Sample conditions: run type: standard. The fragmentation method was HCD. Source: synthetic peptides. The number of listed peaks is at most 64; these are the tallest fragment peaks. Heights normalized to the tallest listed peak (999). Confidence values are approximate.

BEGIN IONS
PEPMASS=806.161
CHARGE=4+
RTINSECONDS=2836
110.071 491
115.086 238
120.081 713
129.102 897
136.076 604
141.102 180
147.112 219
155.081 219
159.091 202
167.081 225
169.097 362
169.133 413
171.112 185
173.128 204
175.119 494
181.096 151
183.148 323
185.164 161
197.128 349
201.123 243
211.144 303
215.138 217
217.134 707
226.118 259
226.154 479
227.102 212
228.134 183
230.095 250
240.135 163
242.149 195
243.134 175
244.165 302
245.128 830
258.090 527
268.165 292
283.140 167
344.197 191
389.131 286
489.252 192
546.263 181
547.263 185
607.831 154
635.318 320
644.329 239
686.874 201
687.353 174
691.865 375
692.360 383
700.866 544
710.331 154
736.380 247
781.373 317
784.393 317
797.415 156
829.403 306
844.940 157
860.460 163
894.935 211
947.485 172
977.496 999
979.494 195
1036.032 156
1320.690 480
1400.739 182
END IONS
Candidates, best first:
* GEPKHSLHLNSSIPC(+57.02)MIPFVPVAYDTSPK 90%
PTMs: carbamidomethylation on C15
Chemical formula: C145H225N37O42S2
Theoretical neutral mass: 3220.6049 Da
Explained intensity: 47%
Neutral mass: 3220.615 Da
Residues whose order the peaks leave open: G1-S12, P14-C15, P18-V20, P21-V22, D25-S27
Peaks accounted for:
110.071 imm H
120.081 imm F
129.102 y1-H2O
136.076 imm Y
147.112 y1
226.154 y2-H2O
244.165 y2
268.165 int PVA
344.197 int PFV
389.131 int PC(+57.02)M
489.252 y9^2
547.263 y5
635.318 b12-H2O^2
644.329 b12^2
691.865 b13-H2O^2
692.360 b13-NH3^2
700.866 b13^2
710.331 y6
781.373 y7
829.403 b15^2
894.935 b16^2
977.496 y9
1320.690 y12
1400.739 b13